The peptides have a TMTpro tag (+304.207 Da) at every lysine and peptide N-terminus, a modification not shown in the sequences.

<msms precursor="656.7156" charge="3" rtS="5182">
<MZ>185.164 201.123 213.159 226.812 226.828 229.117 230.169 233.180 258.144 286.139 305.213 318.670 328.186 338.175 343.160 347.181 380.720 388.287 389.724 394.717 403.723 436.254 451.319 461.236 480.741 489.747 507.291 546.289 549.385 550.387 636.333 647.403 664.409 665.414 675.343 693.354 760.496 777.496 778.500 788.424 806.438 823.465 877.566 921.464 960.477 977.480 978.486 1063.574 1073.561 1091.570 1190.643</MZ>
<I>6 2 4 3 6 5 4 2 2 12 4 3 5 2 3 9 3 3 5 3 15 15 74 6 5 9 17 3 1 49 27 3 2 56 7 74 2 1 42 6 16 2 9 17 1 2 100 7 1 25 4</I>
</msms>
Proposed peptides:
1. MAEGIDGLVLDVK | very high, 99%
Precursor mass error: -0.4 ppm | Share of listed intensity explained: 86% | Cleavages seen: 12 of 12 | Taxon: Bdellovibrio bacteriovorus | Precursor neutral mass: 1967.125 Da
Peak assignments:
185.164: LV-28 internal
201.123: ID-28 internal
213.159: LV internal
229.117: ID internal
286.139: GID internal
305.213: cleaved tag
328.186: VLD internal
343.160: GIDG internal
436.254: b1
451.319: y1
507.291: b2
550.387: y2
636.333: b3
647.403: y3-18
665.414: y3
675.343: b4-18
693.354: b4
778.500: y4
788.424: b5-18
806.438: b5
877.566: y5
921.464: b6
960.477: b7-18
978.486: b7
1063.574: a8
1073.561: b8-18
1091.570: b8
1190.643: b9

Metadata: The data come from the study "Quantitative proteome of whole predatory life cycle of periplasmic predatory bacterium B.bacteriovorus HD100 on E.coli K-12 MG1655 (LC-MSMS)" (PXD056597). Taxon: Bdellovibrio bacteriovorus HD100. Sample conditions: strain: HD100 and K-12 MG1655; material: cell pellet; genotype: wild type; medium: Ca/HEPES buffer. The protease used was trypsin. Measurements were performed with Orbitrap Fusion Lumos as the instrument.